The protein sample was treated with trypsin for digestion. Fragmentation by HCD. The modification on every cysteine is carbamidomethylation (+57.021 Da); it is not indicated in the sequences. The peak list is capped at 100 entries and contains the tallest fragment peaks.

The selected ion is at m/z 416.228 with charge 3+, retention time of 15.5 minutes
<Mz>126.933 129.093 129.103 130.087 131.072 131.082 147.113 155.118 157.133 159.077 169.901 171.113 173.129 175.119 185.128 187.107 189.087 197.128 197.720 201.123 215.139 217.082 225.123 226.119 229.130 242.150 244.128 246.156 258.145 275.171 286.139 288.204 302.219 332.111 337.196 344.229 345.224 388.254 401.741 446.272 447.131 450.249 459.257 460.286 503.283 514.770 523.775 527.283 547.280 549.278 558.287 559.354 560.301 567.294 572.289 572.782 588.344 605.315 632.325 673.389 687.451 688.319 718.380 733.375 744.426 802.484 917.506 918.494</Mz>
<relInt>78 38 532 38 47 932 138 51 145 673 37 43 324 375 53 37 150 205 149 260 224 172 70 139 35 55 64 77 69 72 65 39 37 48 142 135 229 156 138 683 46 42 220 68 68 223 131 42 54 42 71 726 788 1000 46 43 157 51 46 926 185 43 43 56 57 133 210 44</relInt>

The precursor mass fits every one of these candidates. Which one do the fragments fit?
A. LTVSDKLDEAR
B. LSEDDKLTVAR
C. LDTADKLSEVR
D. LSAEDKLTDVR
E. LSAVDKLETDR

B = LSEDDKLTVAR.

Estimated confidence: 99%
Explained peaks:
  175.119 y1 +R
  246.156 y2 +A
  345.224 y3 +V
  446.272 y4 +T
  559.354 y5 +L
  687.451 y6 +K
  344.229 y6++
  802.484 y7 +D
  401.741 y7++
  917.506 y8 +D
  459.257 y8++
  523.775 y9++ +E
  567.294 y10++ +S
  201.123 b2 +LS
  688.319 b6
  229.130 y2-NH3
  450.249 y8-H2O++
  514.770 y9-H2O++
  558.287 y10-H2O++
  173.129 a2
  171.113 int(VA)
  189.087 int(SE-CO)
  197.128 int(LT-H2O)
  215.139 int(LT)
  217.082 int(SE)
  244.128 int(DK)
  332.111 int(SED)